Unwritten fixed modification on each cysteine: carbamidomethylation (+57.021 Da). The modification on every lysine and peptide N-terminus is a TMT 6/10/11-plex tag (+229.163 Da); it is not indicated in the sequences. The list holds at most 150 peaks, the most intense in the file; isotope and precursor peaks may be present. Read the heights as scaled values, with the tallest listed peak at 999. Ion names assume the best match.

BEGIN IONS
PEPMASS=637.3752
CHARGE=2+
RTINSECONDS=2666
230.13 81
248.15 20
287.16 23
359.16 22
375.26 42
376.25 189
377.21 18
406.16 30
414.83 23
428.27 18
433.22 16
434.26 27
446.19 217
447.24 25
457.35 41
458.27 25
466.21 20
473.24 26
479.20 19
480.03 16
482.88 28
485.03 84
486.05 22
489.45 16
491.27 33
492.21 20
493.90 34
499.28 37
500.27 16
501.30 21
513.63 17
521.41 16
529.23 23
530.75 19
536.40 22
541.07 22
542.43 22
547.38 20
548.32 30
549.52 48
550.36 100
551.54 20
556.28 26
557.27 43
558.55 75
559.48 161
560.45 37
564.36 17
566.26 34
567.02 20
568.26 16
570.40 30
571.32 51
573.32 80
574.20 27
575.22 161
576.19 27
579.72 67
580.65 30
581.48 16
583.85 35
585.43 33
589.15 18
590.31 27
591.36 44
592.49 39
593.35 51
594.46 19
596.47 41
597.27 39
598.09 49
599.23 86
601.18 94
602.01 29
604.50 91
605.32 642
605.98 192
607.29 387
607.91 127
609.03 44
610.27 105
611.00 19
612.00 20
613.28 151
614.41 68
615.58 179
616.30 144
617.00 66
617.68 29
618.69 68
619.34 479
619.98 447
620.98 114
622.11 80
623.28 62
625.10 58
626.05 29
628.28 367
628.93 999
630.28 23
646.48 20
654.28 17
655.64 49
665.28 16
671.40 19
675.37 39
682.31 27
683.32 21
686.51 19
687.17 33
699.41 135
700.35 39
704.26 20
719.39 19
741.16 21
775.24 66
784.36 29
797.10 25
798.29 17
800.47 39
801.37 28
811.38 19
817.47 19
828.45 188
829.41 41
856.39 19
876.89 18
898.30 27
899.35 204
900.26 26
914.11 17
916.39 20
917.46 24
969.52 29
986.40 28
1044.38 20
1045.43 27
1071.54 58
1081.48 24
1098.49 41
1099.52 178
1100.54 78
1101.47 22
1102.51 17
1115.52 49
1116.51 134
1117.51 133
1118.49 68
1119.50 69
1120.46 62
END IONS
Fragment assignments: y4 at 446.19 | y5 at 575.22 | y6 at 704.26 | y7 at 775.24 | b2 at 499.28 | b3 at 570.40 | b4 at 699.41 | b5 at 828.45 | b6 at 899.35 | b7 at 986.40 | b8 at 1099.52 | b8^2 at 550.36 | y5-18 at 557.27 | b4-17 at 682.31 | b7-17 at 969.52 | prec-18^2 at 628.28 | y4+i at 447.24 | b2+i at 500.27 | y5+i at 576.19 | b4+i at 700.35 | b5+i at 829.41 | b6+i at 900.26 | b8+i at 1100.54
Best candidate: LRAEEASLR, 98%
Modifications: only the fixed ones
Organism: Mus musculus
Order not fixed by the main ion series: L1-R2

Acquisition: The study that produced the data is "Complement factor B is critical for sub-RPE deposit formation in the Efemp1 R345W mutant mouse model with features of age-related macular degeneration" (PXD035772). The sample was obtained from Mus musculus. Proteolysis was carried out with trypsin. Acquired on Orbitrap Fusion Lumos with CID. Fragment masses are of low resolution, good to about 0.5 m/z.